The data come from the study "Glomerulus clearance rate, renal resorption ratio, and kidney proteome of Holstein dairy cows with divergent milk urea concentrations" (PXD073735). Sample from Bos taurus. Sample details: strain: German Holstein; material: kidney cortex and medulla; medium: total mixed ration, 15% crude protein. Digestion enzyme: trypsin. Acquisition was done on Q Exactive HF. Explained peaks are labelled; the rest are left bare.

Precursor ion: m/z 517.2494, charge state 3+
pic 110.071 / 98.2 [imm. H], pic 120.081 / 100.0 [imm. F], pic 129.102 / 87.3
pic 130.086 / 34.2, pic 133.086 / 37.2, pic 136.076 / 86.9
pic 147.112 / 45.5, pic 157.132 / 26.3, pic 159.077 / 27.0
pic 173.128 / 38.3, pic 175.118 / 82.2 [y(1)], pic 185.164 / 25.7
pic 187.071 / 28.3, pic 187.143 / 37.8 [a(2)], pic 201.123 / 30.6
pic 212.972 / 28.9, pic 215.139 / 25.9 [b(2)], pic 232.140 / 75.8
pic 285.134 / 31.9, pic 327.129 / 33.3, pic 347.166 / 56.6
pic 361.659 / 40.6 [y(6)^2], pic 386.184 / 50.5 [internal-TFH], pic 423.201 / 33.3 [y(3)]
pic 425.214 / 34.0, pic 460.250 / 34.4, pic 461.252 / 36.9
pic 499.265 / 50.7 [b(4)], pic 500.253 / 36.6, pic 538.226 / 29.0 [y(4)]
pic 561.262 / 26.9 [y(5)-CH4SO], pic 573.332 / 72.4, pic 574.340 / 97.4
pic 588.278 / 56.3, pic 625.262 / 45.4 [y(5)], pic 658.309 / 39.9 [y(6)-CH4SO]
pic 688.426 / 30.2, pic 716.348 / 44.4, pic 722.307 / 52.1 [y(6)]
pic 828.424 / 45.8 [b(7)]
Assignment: ITFHITDPSDM[Oxidation]TR
Reliability: 0.99
Theoretical neutral mass: 1548.7242 Da
Mass error: +1.4 ppm
Bonds covered: 7 of 12
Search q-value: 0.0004